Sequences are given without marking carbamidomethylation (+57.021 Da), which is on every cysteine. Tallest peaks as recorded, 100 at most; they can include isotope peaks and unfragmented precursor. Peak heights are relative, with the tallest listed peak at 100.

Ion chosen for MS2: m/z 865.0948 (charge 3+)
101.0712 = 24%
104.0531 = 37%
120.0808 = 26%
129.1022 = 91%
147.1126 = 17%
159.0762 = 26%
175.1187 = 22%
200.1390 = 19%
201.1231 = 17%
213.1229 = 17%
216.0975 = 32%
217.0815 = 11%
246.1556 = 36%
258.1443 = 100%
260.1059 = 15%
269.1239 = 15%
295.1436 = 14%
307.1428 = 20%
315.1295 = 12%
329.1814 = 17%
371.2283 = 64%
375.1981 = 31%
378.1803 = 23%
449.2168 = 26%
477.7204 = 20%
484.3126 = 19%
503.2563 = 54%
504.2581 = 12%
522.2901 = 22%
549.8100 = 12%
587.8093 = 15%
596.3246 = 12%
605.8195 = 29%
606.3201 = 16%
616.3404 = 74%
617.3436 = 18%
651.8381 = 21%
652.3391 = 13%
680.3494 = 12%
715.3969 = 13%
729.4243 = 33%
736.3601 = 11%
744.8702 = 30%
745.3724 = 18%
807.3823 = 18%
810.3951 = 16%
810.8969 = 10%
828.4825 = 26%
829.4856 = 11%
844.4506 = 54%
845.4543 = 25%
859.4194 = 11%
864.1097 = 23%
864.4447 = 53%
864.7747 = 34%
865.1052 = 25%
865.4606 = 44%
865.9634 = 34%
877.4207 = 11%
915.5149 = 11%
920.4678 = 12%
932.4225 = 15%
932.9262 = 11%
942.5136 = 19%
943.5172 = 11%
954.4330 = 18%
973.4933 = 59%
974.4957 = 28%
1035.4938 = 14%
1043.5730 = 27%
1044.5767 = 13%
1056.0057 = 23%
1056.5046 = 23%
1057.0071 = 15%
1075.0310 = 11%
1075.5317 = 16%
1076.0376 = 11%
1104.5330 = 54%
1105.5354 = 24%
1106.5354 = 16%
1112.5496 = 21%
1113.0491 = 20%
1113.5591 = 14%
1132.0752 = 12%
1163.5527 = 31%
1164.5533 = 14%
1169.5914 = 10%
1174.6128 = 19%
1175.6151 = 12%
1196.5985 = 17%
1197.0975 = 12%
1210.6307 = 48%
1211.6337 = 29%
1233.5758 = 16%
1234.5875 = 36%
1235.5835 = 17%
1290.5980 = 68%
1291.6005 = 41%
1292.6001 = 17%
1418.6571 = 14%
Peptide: KKLETDISQMQGEMEDILQEAR via the M+1 peak, 0.90
Explained intensity: 51%
Residues the ladder does not order: L3-D6
Peak labels:
mz,ion
101.07,Q immonium
104.05,M immonium
129.10,b2++
175.12,y1
201.12,int(IS)
216.10,int(SQ)
217.08,int(TD)
246.16,y2
260.11,int(QM)
315.13,int(QGE)
329.18,int(ISQ)
375.20,y3
503.26,y4
504.26,y4 13C
522.29,b9++
587.81,b10++
616.34,y5
617.34,y5 13C
651.84,b11++
652.34,b11++ 13C
680.35,b12++
715.40,b6
729.42,y6
736.36,b13-NH3++
744.87,b13++
745.37,b13++ 13C
810.40,b14++
810.90,b14++ 13C
828.48,b7
829.49,b7 13C
844.45,y7
845.45,y7 13C
915.51,b8
932.42,b16++
932.93,b16++ 13C
973.49,y8
974.50,y8 13C
1043.57,b9
1044.58,b9 13C
1104.53,y9
1105.54,y9 13C
1174.61,b10
1175.62,b10 13C
1233.58,y10
1290.60,y11
1291.60,y11 13C
1292.60,y11 13C2
1418.66,y12
Probable co-eluting peptide: SAVLISSKPGCFIAGADINMLAACK (3+, m/z 865.44): y1 147.11, b2 159.08, b3 258.14, y2 307.14, b4 371.23, y3 378.18, y4 449.22, b5 484.31, y7 807.38, y8 920.47, y9 1035.49, y10 1106.54, y11 1163.55, y12 1234.59

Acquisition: Species: Homo sapiens. The sample: method: strong cation exchange fractionation; extract: strong cation exchange peptide fraction; fraction: SCX fraction X. The digesting enzyme was trypsin. Ions fragmented via HCD.